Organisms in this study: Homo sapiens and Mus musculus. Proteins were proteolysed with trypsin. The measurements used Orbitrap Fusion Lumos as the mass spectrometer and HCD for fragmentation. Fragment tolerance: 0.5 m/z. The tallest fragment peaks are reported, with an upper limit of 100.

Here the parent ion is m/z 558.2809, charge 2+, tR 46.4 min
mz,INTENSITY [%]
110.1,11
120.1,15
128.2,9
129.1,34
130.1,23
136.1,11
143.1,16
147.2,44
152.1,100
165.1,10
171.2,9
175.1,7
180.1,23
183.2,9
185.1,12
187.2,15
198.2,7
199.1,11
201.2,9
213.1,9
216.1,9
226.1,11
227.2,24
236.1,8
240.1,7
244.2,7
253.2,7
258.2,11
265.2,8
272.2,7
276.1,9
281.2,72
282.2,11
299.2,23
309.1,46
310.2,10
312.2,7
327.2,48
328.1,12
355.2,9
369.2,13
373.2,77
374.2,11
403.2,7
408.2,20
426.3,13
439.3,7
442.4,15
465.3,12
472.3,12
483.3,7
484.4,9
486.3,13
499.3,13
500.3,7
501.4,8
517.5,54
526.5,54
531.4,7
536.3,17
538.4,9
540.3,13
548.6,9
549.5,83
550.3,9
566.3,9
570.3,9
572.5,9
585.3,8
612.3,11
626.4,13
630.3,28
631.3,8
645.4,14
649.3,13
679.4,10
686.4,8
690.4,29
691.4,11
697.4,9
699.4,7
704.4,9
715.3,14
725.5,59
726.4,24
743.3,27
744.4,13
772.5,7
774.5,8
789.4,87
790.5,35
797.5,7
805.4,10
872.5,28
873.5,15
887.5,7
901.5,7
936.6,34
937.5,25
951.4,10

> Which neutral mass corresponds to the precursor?
Subtract 1.00728 from the m/z and multiply the result by 2: 1114.547 Da.

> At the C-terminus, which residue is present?
Lysine, symbol K.

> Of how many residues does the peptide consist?
It has 9 residues.

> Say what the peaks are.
[(152.1, "a1"), (789.4, "y7"), (549.5, "prec-H2O 2+"), (373.2, "y3"), (725.5, "b6-H2O"), (327.2, "b2"), (309.1, "b2-H2O"), (147.2, "y1"), (790.5, "y7 M+1"), (936.6, "y8"), (129.1, "y1-H2O"), (690.4, "y6"), (630.3, "b5"), (743.3, "b6"), (937.5, "y8 M+1"), (726.4, "b6-H2O M+1"), (299.2, "a2"), (180.1, "b1"), (408.2, "b3-H2O"), (120.1, "F immonium"), (426.3, "b3"), (486.3, "y4"), (744.4, "b6 M+1"), (465.3, "b4-H2O"), (374.2, "y3 M+1"), (258.2, "y2-H2O"), (110.1, "H immonium"), (612.3, "b5-H2O"), (691.4, "y6 M+1"), (951.4, "b8-H2O"), (276.1, "y2"), (355.2, "y3-H2O"), (631.3, "b5 M+1"), (772.5, "y7-NH3"), (483.3, "b4")]

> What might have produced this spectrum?
(+42.01)-HFVGM(+15.99)LPEK (strong, 85%)

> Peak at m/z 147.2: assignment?
The ion observed at m/z 147.2 is y1. It represents the last residue (K), charge 1+.

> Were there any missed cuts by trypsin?
No missed sites.